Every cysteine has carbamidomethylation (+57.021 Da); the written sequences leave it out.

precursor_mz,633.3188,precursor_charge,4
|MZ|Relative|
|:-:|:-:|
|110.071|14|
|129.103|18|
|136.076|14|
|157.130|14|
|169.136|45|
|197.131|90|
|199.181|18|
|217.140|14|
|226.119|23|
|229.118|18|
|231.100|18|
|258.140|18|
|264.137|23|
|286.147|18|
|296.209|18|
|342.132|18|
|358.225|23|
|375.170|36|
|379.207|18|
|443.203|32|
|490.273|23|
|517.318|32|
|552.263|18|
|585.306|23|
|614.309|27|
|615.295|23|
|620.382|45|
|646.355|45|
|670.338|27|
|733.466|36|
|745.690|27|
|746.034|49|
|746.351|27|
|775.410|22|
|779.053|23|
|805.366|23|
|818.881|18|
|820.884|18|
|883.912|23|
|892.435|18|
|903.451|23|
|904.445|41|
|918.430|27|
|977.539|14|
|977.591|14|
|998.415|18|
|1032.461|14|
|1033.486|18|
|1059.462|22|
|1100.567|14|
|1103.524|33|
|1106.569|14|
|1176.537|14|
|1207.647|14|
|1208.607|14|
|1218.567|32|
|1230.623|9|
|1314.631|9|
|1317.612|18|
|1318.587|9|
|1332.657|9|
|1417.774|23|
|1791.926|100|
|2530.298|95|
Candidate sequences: {"VPVPEDKYTALVDAEEQEDVKR": "90%"}
Mods: none
Molecular formula: C110H176N28O40
Matched intensity: 27%
Bonds covered: 10 of 21
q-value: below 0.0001
Protein: ATP synthase peripheral stalk subunit d, mitochondrial (ATP5PD, A0A8D0MU98)
Fragment assignments: immonium Y at 136.076, a2 at 169.136, b2 at 197.131, int(PED) at 342.132, y4 at 517.318, y9 2+ at 552.263, y5 at 646.355, y17 3+ at 670.338, y19 3+ at 745.690, y7 at 903.451, b10 at 1100.567, y9 at 1103.524, y10 at 1218.567, y11 at 1317.612

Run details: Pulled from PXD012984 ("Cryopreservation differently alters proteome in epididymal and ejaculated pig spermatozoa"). Sample species: Sus scrofa domesticus. Conditions of this sample: material: spermatozoa. The protease here was trypsin. The peptides were measured on TripleTOF 5600.